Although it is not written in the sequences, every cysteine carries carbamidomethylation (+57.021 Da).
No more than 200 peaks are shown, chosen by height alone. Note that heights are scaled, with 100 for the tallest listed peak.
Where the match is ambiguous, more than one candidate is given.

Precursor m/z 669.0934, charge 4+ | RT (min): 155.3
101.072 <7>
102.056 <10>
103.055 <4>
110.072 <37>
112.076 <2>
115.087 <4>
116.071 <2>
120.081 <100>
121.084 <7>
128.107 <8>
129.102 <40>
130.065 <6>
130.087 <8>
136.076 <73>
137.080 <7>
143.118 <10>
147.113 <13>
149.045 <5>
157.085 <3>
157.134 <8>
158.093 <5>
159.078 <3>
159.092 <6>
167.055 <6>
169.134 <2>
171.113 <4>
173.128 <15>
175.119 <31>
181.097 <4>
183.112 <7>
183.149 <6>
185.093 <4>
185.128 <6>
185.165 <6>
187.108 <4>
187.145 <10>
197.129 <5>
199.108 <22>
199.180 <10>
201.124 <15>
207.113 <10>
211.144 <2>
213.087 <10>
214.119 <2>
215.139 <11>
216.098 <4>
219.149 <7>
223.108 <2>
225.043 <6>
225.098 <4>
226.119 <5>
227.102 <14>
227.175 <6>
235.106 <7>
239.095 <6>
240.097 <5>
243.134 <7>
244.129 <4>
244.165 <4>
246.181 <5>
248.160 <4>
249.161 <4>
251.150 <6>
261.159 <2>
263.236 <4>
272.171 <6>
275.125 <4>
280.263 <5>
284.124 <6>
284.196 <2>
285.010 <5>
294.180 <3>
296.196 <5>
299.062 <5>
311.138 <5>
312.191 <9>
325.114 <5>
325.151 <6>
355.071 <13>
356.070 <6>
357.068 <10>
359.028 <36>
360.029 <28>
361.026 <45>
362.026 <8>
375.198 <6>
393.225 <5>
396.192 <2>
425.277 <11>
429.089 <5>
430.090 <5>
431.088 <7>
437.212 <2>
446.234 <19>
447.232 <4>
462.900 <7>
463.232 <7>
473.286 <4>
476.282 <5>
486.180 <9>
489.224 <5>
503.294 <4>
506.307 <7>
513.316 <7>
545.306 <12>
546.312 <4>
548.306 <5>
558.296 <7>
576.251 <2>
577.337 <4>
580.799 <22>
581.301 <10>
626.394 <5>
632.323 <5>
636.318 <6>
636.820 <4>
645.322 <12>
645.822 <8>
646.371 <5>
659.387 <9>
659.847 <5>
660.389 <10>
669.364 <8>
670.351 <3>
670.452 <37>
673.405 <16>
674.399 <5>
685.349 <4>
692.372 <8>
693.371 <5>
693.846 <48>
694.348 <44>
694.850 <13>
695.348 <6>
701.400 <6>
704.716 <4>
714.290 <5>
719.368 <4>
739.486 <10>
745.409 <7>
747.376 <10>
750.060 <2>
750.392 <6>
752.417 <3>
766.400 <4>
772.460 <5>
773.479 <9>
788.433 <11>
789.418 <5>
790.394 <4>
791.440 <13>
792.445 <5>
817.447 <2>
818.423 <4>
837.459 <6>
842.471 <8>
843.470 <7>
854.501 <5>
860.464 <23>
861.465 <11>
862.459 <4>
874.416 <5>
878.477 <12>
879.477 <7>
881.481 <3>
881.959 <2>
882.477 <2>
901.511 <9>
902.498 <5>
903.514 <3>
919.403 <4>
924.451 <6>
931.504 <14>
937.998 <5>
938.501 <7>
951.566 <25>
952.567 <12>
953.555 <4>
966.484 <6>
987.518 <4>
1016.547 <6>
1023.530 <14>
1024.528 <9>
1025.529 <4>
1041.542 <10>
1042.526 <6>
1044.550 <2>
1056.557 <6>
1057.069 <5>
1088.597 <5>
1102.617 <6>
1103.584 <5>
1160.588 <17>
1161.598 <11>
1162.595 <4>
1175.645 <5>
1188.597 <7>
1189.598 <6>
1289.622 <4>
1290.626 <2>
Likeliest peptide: VGVHIADVSYFVPEGSDLDKVAAER, high, 99%
Matched intensity: 49%; Backbone bonds with an ion: 20 of 24; From protein: DIS3-like exonuclease 2 (DIS3L2, Q8IYB7); Order not shown by the fragments: V1-H4, A23-E24
Matched peaks: 102.056 is E immonium, 110.072 is H immonium, 120.081 is F immonium, 121.084 is F immonium M+1, 129.102 is a2+, 136.076 is Y immonium, 137.080 is Y immonium M+1, 143.118 is VA-CO internal, 157.134 is IA-CO internal, 158.093 is y1-NH3+, 169.134 is VP-CO internal, 171.113 is VA internal, 175.119 is y1+, 185.128 is IA internal, 187.108 is VS internal, 197.129 is VP internal, 199.108 is PE-CO internal, 227.102 is PE internal, 244.129 is DK internal, 251.150 is HI internal, 284.124 is PEG internal, 311.138 is YF internal, 375.198 is y3+, 393.225 is b4+, 437.212 is HIAD internal, 446.234 is y4+, 462.900 is y13+++, 463.232 is y13+++ M+1, 486.180 is PEGSD internal, 506.307 is b5+, 545.306 is y5+, 546.312 is y5+ M+1, 577.337 is b6+, 580.799 is y11++, 581.301 is y11++ M+1, 636.318 is y12-H2O++, 636.820 is y12-H2O++ M+1, 645.322 is y12++, 645.822 is y12++ M+1, 673.405 is y6+, 692.372 is b7+, 693.371 is b7+ M+1, 693.846 is y13++, 694.348 is y13++ M+1, 694.850 is y13++ M+2, 695.348 is y13++ M+3, 788.433 is y7+, 791.440 is b8+, 792.445 is b8+ M+1, 860.464 is b9-H2O+, 861.465 is b9-H2O+ M+1, 878.477 is b9+, 879.477 is b9+ M+1, 901.511 is y8+, 1016.547 is y9+, 1023.530 is b10-H2O+, 1024.528 is b10-H2O+ M+1, 1025.529 is b10-H2O+ M+2, 1041.542 is b10+, 1103.584 is y10+, 1160.588 is y11+, 1161.598 is y11+ M+1, 1162.595 is y11+ M+2, 1188.597 is b11+, 1189.598 is b11+ M+1, 1289.622 is y12+, 1290.626 is y12+ M+1

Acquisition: Species sampled: Homo sapiens. Sample conditions: material: peripheral blood mononuclear cells; treatment: inflammatory stimulation; extract: cytoplasmic protein fraction; method: Q Exactive, shotgun LC-MS/MS. Digestion was done with trypsin. Precursors were fragmented using HCD.